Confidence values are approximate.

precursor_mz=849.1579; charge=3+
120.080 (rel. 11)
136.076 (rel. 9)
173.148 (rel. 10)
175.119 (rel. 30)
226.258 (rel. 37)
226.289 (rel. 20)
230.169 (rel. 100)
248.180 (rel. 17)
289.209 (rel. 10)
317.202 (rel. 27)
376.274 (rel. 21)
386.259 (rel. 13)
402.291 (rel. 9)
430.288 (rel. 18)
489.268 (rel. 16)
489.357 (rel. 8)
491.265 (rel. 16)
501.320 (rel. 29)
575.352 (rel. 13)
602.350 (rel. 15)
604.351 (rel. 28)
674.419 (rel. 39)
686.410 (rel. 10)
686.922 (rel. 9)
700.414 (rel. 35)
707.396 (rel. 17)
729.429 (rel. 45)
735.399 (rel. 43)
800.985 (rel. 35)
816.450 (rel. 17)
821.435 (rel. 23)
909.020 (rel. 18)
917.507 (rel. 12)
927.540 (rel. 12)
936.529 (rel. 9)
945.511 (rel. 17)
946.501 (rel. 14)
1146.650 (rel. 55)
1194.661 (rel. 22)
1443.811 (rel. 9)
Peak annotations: Imm-F (120.08); y1 (175.12); intact tag (230.17); a1 (289.21); b1 (317.20); a2 (402.29); b2 (430.29); b3 (501.32); y5 (575.35); y6 (674.42); b9 2+ (700.41); b5 (729.43); y12 2+ (800.99); y14 2+ (909.02); a7 (917.51); b13 2+ (936.53); b7 (945.51); y10 (1146.65)
Likeliest peptide: (+229.16)-SIALDSEPK(+229.16)PFIDVSVITR
Reliability: firm, 99%
PTMs: a TMT 6/10/11-plex tag on the N-terminus and a TMT 6/10/11-plex tag on K9
Monoisotopic mass: 2544.4569 Da
Share of listed intensity explained: 57%
Backbone bonds with an ion: 9 of 18
Protein match: Intermembrane lipid transfer protein VPS13C (VPS13C, Q709C8)
Species: Homo sapiens
Residues whose order the peaks leave open: L4-D5, S6-E7, P8-K9, P10-D13, S15-T18

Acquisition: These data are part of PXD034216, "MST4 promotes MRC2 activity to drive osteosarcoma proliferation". The sample under study is from Homo sapiens. Recorded for this sample: strain: SaOS-2; material: osteosarcoma cells; tmt mix: MST4 overexpression and empty vector control, three replicates each. The sample was digested using trypsin. Spectra were recorded on Orbitrap Fusion using HCD fragmentation.